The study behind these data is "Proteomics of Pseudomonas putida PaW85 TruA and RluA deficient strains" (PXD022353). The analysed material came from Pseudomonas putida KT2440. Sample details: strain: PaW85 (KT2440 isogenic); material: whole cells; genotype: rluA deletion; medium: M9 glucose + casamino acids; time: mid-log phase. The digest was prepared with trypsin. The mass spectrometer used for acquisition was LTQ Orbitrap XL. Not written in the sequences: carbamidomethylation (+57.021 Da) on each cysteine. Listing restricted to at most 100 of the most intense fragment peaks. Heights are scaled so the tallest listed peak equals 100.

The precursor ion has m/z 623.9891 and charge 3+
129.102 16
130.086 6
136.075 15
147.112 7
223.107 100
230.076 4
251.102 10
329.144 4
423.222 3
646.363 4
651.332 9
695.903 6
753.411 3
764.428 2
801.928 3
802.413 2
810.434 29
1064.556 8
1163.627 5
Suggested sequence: SYNDVKVGDKIEVFEK (prob. 99%)
PTMs: none
Chemical formula: C84H132N20O28
Share of listed intensity explained: 99%
Taxon: Pseudomonas putida
Precursor neutral mass: 1868.945 Da
Residues whose order the peaks leave open: S1-Y2, G8-I11, E12-V13, F14-E15
Ion assignments: 147.112 -> y1; 423.222 -> y3; 651.332 -> y5; 1064.556 -> y9; 1163.627 -> y10; 646.363 -> y11^2; 695.903 -> y12^2; 753.411 -> y13^2; 810.434 -> y14^2; 251.102 -> b2; 129.102 -> y1-H2O; 130.086 -> y1-NH3; 801.928 -> y14-NH3^2; 223.107 -> a2; 230.076 -> int(ND); 329.144 -> int(NDV); 136.075 -> imm Y